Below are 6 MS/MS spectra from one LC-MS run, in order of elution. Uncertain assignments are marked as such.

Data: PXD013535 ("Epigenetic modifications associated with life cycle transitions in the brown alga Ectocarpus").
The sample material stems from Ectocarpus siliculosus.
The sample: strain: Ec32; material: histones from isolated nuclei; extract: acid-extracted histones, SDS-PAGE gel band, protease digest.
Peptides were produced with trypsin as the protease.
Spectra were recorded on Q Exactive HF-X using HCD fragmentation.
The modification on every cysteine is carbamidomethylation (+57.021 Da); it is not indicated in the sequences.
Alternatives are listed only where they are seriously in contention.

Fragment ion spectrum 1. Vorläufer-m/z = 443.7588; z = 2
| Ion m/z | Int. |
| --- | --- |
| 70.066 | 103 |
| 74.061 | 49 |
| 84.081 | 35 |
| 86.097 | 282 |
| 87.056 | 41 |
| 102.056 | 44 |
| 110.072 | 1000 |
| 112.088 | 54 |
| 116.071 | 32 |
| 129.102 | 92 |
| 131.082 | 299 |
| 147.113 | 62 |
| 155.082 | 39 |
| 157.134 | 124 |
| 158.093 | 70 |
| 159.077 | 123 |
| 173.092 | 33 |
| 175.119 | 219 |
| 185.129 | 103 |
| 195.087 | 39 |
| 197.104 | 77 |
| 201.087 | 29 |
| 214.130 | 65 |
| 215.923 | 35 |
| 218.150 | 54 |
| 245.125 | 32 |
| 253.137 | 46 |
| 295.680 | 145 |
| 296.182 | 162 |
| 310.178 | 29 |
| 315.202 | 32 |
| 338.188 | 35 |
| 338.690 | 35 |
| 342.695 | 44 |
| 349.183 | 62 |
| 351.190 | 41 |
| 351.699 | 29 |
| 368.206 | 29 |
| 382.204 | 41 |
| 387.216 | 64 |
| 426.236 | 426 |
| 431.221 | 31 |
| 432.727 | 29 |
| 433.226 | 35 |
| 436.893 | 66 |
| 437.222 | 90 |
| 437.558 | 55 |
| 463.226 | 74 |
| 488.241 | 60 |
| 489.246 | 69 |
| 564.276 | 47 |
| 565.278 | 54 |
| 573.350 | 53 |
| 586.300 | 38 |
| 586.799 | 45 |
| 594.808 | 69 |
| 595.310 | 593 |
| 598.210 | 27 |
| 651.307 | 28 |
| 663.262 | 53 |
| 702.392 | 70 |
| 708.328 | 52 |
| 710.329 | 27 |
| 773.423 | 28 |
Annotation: {"147.11": "y1+", "573.35": "y5+", "702.39": "y6+", "351.70": "y6++", "773.42": "y7+", "387.22": "y7++", "185.13": "b2+", "129.10": "y1-H2O+", "342.70": "y6-H2O++", "157.13": "a2+", "84.08": "immonium K-NH3", "86.10": "immonium L/I", "87.06": "immonium N", "102.06": "immonium E", "112.09": "immonium R-NH3"}
Peptide: LAENGVRK
How sure: favoured
Could also be: LAEREIR - outside chance
More than one sequence is compatible with the scan.
Likely interfering peptide: HGRPGIGSTNSSR/3 at m/z 442.56, with y1+ 175.12, b2+ 195.09, y3+ 349.18, b3+ 351.19, y4+ 463.23, y5+ 564.28, y6+ 651.31, y7+ 708.33

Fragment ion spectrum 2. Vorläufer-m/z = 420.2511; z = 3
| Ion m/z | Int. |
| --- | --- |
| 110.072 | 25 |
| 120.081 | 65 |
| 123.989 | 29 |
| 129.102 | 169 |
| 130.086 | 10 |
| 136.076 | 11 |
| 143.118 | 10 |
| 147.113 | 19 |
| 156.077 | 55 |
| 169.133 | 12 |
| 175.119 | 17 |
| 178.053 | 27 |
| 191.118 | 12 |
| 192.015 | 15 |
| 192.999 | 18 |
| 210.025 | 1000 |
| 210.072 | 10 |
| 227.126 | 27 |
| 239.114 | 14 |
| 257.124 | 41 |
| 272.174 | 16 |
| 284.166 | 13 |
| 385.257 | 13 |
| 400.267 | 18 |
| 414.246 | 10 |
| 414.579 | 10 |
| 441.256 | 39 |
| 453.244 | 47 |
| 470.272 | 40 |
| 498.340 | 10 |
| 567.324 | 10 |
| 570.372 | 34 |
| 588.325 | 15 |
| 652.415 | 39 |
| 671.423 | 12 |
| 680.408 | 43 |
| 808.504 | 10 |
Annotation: {"175.12": "y1+", "272.17": "y2+", "400.27": "y3+", "570.37": "y5+", "671.42": "y6+", "441.26": "b4+", "588.33": "b5+", "120.08": "b2-NH3++", "414.25": "precursor-H2O+++", "414.58": "precursor-NH3+++"}
Peptide: RVGQFTGIKPR
How sure: probable
PTMs: none; Bonds covered: 6 of 10; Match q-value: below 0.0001; Protein match: Large ribosomal subunit protein uL23c (rpl23, D1J750); Residues whose order the peaks leave open: R1-Q4, G7-I8
Likely interfering peptide: IRAEPLKPVTH/3 at m/z 420.92, with y1+ 156.08, y2+ 257.12, y4+ 453.24, b4+ 470.27, b5+ 567.32, b6+ 680.41, b7+ 808.50

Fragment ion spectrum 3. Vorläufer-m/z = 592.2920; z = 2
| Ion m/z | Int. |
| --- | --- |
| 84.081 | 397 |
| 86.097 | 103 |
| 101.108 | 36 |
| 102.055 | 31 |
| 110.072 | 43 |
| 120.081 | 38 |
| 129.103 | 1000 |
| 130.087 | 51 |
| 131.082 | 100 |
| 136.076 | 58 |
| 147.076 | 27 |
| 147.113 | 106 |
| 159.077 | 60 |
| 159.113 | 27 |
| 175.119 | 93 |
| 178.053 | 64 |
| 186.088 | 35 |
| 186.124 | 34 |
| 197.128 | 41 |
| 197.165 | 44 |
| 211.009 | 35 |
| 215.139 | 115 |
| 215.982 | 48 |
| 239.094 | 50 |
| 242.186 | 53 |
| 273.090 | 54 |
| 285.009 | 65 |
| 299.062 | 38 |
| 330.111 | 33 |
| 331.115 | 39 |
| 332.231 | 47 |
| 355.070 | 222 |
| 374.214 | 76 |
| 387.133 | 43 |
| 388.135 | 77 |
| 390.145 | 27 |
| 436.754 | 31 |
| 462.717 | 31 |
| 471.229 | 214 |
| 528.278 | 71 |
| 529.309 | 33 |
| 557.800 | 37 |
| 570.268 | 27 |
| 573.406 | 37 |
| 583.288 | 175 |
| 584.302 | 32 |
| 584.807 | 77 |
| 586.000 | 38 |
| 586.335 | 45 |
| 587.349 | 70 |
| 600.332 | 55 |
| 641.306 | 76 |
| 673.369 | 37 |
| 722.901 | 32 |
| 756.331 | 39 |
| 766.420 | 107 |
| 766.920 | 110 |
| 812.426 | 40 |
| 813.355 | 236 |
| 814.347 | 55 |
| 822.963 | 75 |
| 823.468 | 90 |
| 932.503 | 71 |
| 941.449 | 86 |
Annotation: {"175.12": "y1+", "570.27": "y4+", "641.31": "y5+", "756.33": "y6+", "813.36": "y7+", "941.45": "y8+", "471.23": "y8++", "462.72": "y8-NH3++", "102.06": "a1+", "215.14": "a2+", "583.29": "precursor-H2O++", "84.08": "immonium K-NH3", "86.10": "immonium L/I", "101.11": "immonium K", "136.08": "immonium Y"}
Peptide: EIKGDAMTYR
How sure: secure
PTMs: none; Bonds covered: 6 of 9; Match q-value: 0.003; Protein match: Uncharacterized protein (Esi_0076_0027, D8LSP3); Residues whose order the peaks leave open: E1-I2, M7-Y9

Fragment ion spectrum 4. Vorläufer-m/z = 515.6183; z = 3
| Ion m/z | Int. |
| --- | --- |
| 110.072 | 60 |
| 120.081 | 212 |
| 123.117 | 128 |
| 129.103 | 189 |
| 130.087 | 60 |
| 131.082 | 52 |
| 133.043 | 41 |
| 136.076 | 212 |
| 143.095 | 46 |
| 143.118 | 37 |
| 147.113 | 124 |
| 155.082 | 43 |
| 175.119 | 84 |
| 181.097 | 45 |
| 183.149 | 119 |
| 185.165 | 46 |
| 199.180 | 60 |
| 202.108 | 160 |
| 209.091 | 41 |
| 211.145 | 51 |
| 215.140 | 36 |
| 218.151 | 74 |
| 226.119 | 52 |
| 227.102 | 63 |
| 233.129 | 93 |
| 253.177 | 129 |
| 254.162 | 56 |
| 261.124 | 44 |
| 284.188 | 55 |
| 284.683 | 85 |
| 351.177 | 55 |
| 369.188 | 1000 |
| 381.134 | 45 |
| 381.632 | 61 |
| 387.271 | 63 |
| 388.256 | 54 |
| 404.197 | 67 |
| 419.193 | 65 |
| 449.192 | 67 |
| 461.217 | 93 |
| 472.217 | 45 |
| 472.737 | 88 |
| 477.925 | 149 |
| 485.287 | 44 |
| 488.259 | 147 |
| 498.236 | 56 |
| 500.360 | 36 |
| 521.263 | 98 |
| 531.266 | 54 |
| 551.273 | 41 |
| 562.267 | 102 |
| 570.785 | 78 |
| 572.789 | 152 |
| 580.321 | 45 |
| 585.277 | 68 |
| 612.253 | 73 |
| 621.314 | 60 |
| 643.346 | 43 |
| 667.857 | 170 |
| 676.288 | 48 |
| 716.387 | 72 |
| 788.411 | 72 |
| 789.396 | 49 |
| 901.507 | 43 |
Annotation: {"147.11": "y1+", "218.15": "y2+", "388.26": "y4+", "788.41": "y8+", "901.51": "y9+", "667.86": "y13++", "716.39": "y14++", "477.93": "y14+++", "211.15": "b2+", "129.10": "y1-H2O+", "130.09": "y1-NH3+", "570.79": "b11-NH3++", "183.15": "a2+", "110.07": "immonium H"}
Peptide: IPPQAHLGDLDGLAK
How sure: secure
PTMs: none; Bonds covered: 7 of 14; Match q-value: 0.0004; Protein match: protochlorophyllide reductase (POR, D8LBZ8); Residues whose order the peaks leave open: P3-H6, G8-D11, G12-L13

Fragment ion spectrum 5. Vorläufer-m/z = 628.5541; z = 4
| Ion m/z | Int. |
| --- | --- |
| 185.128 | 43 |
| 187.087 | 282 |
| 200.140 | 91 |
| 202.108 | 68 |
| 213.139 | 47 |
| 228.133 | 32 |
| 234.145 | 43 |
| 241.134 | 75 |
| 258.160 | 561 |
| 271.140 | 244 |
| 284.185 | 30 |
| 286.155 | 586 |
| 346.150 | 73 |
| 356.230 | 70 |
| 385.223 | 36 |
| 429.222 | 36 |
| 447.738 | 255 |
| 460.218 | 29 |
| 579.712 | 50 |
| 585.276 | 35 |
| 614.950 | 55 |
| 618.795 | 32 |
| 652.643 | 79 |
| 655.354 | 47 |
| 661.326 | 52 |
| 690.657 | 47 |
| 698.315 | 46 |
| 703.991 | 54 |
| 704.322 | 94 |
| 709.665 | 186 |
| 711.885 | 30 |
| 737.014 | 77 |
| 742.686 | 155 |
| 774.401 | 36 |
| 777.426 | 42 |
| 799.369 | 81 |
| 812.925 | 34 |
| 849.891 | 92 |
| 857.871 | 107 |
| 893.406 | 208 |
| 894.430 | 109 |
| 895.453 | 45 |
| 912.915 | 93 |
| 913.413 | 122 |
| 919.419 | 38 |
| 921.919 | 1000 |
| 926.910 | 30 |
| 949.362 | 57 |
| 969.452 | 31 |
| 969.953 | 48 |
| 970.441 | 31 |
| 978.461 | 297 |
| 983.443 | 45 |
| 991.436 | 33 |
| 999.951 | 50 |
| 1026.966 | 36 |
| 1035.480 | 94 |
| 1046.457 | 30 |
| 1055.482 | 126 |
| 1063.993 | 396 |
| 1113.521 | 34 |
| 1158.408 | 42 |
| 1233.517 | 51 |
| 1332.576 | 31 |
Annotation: {"234.15": "y2+", "447.74": "y7++", "799.37": "y12++", "849.89": "y13++", "893.41": "y14++", "921.92": "y15++", "614.95": "y15+++", "978.46": "y16++", "652.64": "y16+++", "1035.48": "y17++", "690.66": "y17+++", "1063.99": "y18++", "709.67": "y18+++", "1113.52": "y19++", "742.69": "y19+++", "286.16": "b2+", "385.22": "b3+", "912.92": "y15-H2O++", "913.41": "y15-NH3++", "969.45": "y16-H2O++", "969.95": "y16-NH3++", "1026.97": "y17-NH3++", "1055.48": "y18-NH3++", "258.16": "a2+", "200.14": "int. NL-CO", "228.13": "int. NL", "271.14": "int. VGN"}
Peptide: VWVGNLGSTCEER[+14.0157]DLRDEFSK
How sure: probable
Could also be: VWVGNLGSTCEERDLR[+14.0157]DEFSK - outside chance
Too few site-determining ions to place the modification firmly.
PTMs: methylation on R13; Bonds covered: 10 of 20; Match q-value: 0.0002; Protein match: Similar to arginine/serine-rich splicing factor 7 (Esi_0638_0002, D7G5E4); Residues whose order the peaks leave open: V1-W2, C10-D14, L15-F19, S20-K21

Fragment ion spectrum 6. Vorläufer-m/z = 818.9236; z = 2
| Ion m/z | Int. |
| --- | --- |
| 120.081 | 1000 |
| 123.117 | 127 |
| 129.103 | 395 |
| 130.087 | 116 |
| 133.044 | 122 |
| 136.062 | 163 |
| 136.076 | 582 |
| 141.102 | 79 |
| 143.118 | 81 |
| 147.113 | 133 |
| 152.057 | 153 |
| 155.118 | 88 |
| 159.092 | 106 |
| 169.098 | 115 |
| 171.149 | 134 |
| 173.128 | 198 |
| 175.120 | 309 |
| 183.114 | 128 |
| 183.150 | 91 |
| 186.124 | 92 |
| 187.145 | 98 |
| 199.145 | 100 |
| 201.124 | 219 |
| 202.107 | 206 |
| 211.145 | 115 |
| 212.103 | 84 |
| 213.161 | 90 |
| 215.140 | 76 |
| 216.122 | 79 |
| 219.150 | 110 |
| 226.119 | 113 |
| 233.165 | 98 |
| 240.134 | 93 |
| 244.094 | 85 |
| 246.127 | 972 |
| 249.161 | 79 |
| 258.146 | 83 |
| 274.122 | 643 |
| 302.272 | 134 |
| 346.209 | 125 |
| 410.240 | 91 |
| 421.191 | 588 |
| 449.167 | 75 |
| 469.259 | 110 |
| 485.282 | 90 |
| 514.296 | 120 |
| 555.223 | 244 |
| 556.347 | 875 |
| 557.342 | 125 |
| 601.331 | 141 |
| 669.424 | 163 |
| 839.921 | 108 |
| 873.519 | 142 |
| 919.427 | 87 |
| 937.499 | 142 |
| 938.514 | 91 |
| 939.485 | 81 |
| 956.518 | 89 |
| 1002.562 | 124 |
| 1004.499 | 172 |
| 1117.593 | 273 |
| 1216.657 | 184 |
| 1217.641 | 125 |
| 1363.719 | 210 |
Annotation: {"147.11": "y1+", "346.21": "y3+", "556.35": "y5+", "669.42": "y6+", "873.52": "y8+", "1002.56": "y9+", "1117.59": "y10+", "1216.66": "y11+", "1363.72": "y12+", "274.12": "b2+", "421.19": "b3+", "129.10": "y1-H2O+", "130.09": "y1-NH3+", "258.15": "y2-NH3+", "133.04": "a1+", "246.13": "a2+", "183.15": "int. LP-CO", "211.15": "int. LP", "410.24": "int. PLAQ", "449.17": "int. DEGF", "120.08": "immonium F"}
Peptide: CLFVDEGFLPLAQK
How sure: secure
PTMs: only the fixed ones; Bonds covered: 9 of 13; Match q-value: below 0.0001; Protein match: Ascorbate peroxidase (APX, D7G488); Residues whose order the peaks leave open: C1-L2, G7-F8, P10-L11, A12-Q13